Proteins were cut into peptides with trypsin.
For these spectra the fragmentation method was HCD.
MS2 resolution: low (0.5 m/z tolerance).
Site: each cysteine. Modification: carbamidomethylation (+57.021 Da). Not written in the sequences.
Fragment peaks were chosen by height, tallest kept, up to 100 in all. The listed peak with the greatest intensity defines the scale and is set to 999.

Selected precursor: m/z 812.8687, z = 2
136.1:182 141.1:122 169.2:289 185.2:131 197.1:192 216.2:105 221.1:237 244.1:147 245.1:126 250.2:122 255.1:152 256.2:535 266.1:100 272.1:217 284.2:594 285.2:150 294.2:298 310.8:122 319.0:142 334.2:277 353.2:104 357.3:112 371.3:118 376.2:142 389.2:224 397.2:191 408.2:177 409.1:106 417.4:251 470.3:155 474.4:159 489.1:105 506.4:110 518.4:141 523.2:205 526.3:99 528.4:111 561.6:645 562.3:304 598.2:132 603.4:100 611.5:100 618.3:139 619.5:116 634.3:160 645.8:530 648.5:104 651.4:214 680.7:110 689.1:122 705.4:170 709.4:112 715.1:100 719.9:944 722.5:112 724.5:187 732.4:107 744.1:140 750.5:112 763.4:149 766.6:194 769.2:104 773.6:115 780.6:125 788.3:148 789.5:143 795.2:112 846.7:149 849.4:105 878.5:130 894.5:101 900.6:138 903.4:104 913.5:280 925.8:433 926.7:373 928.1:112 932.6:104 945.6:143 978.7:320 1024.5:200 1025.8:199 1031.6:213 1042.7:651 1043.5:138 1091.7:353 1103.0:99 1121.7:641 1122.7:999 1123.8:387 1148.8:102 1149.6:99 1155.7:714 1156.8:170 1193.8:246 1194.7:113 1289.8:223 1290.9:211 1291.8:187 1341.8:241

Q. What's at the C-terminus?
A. K, lysine.

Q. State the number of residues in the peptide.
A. 13 residues in total.

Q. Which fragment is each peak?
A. 169.2 (b(2)-H2O) | 256.2 (a(3)) | 284.2 (b(3)) | 294.2 (y(2)) | 408.2 (y(3)) | 470.3 (b(4)) | 506.4 (y(4)-NH3) | 651.4 (y(5)) | 719.9 (y(11)^2) | 766.6 (y(6)) | 913.5 (y(7)) | 1042.7 (y(8)) | 1043.5 (y(8) iso1) | 1155.7 (y(9)) | 1156.8 (y(9) iso1) | 1341.8 (y(10))

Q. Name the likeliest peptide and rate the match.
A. {"VSPWIEM[Oxidation]DQDNFK": "99%"}

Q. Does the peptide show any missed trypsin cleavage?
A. Missed cleavages: none.